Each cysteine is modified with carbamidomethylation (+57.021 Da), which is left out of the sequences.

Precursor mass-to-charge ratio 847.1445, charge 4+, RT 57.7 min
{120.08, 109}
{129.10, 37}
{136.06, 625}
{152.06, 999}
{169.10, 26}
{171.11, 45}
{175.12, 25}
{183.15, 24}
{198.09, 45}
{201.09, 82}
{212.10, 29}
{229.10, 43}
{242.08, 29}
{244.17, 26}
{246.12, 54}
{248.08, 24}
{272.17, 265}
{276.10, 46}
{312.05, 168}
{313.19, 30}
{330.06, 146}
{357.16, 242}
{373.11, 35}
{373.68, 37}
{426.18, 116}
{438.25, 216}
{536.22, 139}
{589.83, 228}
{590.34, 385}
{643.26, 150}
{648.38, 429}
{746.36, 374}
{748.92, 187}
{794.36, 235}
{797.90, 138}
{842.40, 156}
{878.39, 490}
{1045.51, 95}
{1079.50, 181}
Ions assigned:
- 878.39: b17^2
- 648.38: y6-98
- 746.36: y6
- 272.17: y2
- 357.16: PMQ internal
- 794.36: b15^2
- 438.25: y4-98
- 1079.50: b11-98
- 842.40: b8
- 536.22: y4
- 1045.51: y9
- 171.11: b2
- 229.10: PM internal
- 373.68: y6^2
- 169.10: AP internal
- 175.12: y1
Proposed sequence: LGGAEEERPGT[Phospho]PELAPAPMQSAAVAEPLPS[Phospho]PR - 0.85
Elemental formula: C139H227N39O53P2S
Error: +0.8 ppm
Explained intensity: 45%
Bonds covered: 9 of 31
Protein: SH3 and multiple ankyrin repeat domains protein 3 (SHANK3, Q9BYB0)
Protein positions: 1299-1330
Species: Homo sapiens

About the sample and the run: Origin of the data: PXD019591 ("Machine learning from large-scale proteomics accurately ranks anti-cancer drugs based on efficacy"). Sampled organism(s): Homo sapiens. Sample conditions: material: cancer cell line. Proteins were subjected to digestion with trypsin. Acquired on Q Exactive Plus.